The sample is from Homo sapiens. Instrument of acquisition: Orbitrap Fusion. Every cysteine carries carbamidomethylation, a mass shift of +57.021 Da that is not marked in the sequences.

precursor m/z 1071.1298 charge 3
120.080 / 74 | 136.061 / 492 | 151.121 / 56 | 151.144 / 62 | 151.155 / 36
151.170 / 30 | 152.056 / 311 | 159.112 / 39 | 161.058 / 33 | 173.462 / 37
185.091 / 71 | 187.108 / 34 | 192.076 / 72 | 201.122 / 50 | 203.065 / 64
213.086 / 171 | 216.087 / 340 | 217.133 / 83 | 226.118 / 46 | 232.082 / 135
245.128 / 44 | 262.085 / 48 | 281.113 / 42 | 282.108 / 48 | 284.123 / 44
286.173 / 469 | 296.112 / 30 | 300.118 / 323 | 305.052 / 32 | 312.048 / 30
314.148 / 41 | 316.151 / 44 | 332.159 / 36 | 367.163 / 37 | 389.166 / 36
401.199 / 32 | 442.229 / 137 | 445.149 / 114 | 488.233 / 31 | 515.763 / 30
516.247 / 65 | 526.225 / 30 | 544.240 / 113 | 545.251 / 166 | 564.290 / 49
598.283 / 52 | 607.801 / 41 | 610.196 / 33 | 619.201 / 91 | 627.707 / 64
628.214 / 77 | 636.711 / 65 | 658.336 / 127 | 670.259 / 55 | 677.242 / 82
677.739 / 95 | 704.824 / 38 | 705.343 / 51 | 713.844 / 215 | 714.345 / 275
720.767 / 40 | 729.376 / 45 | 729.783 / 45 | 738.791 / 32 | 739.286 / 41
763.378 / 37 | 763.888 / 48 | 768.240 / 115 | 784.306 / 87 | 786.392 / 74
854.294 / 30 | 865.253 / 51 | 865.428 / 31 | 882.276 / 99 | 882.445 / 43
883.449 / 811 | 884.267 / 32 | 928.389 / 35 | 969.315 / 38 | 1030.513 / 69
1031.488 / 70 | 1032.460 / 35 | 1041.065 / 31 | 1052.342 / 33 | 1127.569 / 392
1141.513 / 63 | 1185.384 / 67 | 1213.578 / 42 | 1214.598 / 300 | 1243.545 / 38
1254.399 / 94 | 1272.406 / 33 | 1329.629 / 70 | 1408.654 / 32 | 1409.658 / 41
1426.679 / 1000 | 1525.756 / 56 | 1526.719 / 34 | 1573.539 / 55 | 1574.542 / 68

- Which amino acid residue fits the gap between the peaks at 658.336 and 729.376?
  The spacing comes out at 71.040. That corresponds to alanine (A), residue mass 71.037.

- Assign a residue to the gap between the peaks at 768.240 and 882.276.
  Observed difference: 114.036. Matching residue: asparagine (N). Residue mass: 114.043.

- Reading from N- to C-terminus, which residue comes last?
  R (arginine).

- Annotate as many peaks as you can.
  * 286.173 = y2 +TR[Label:13C(6)15N(4)]
* 401.199 = y3 +D
* 488.233 = y4 +S
* 545.251 = y5 +G
* 658.336 = y6 +L
* 729.376 = y7 +A
* 786.392 = y8 +G
* 883.449 = y9 +P
* 442.229 = y9++
* 1030.513 = y10 +F
* 515.763 = y10++
* 1127.569 = y11 +P
* 564.290 = y11++
* 1214.598 = y12 +S
* 607.801 = y12++
* 1329.629 = y13 +D
* 1426.679 = y14 +P
* 713.844 = y14++
* 1525.756 = y15 +V
* 763.378 = y15++
* 262.085 = b2 +TC
* 768.240 = b6
* 882.276 = b7 +N
* 969.315 = b8 +S
* 1185.384 = b10 +TD
* 1272.406 = b11 +S
* 1573.539 = b14 +VSD
* 865.428 = y9-H2O
* 1408.654 = y14-H2O
* 1409.658 = y14-NH3
* 1213.578 = y24-H2O++
* 445.149 = b4-H3PO4
* 670.259 = b6-H3PO4
* 784.306 = b7-H3PO4
* 865.253 = b7-NH3
* 1052.342 = b9-H2O
* 1254.399 = b11-H2O
* 854.294 = a7
* 159.112 = internal-SV-CO
* 185.091 = internal-SP
* 187.108 = internal-SV
* 203.065 = internal-DS
* 213.086 = internal-PD
* 217.133 = internal-PF-CO
* 226.118 = internal-PQ
* 245.128 = internal-PF
* 282.108 = internal-PDS-H2O
* 300.118 = internal-PDS
* 314.148 = internal-SPF-H2O
* 316.151 = internal-SDI
* 332.159 = internal-SPF
* 389.166 = internal-DSVS
* 544.240 = internal-PDSPF
* 120.080 = immonium F
* 714.345 = y14++ 13C
* 763.888 = y15++ 13C
* 1574.542 = b14 13C

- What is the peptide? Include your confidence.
  TCNS[Phospho]PQNSTDSVSDIVPDSPFPGALGSDTR[Label:13C(6)15N(4)]
Confidence in the match: firm, 98%